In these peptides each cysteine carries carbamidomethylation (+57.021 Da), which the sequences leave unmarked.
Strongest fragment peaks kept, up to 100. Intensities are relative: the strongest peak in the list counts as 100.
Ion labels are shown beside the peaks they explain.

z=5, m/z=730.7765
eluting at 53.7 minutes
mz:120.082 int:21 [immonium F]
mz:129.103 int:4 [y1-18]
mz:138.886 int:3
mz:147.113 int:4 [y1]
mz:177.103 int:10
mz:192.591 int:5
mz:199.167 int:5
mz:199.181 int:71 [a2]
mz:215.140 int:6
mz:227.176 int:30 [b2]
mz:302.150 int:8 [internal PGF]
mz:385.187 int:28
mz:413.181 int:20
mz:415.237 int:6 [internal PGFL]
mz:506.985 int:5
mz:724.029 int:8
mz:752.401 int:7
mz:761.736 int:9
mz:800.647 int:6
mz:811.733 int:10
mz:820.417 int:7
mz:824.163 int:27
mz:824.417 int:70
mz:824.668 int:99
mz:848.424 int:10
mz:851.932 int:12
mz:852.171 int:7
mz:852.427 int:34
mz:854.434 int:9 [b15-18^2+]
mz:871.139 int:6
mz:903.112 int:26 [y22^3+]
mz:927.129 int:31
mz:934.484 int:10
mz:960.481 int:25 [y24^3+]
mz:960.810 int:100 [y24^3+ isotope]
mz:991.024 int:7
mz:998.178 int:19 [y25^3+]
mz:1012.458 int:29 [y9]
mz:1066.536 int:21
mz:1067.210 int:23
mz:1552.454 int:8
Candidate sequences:
  LIEPGFLTAFEYSEKRKMVFHITTGSQEFDK picked at isotope +1	60%
Precursor neutral mass: 3648.846 Da (M+1 peak)

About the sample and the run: Sample organism: Homo sapiens. Enzyme used for proteolysis: trypsin. The fragments were produced by HCD.